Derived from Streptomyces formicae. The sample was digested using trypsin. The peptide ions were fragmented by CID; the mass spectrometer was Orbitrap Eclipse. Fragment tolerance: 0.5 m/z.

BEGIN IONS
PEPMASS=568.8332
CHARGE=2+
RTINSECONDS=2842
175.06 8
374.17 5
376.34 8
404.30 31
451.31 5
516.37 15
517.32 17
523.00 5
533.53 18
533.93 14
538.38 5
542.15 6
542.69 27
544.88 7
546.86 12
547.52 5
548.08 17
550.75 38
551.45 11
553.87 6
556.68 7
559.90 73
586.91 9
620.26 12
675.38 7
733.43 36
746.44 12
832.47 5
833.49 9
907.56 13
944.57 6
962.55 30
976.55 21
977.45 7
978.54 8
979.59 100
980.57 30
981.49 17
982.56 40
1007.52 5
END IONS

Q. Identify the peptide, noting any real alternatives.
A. (tmtpro)-VIGTASER (prob. 99%)

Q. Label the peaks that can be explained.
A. y1 = 175.06 | y6 = 620.26 | y7 = 733.43 | b1 = 404.30 | b2 = 517.32 | b4 = 675.38 | b5 = 746.44 | b6 = 833.49 | b7 = 962.55 | y3-NH3 = 374.17 | b7-H2O = 944.57 | a1 = 376.34 | p-H2O²⁺ = 559.90

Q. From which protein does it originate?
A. Bifunctional protein: zinc-containing alcohol dehydrogenase, quinone oxidoreductase (NADPH:quinone reductase), Similar to arginate lyase (KY5_1547c, A0A291Q4Z3), residues 311 to 318.

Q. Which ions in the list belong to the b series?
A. b1, b2, b4, b5, b6 and b7.

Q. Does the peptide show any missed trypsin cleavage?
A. No.

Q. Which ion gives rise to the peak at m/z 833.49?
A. m/z 833.49 is assigned as b6, that is, the first 6 residues (VIGTAS), charge 1+.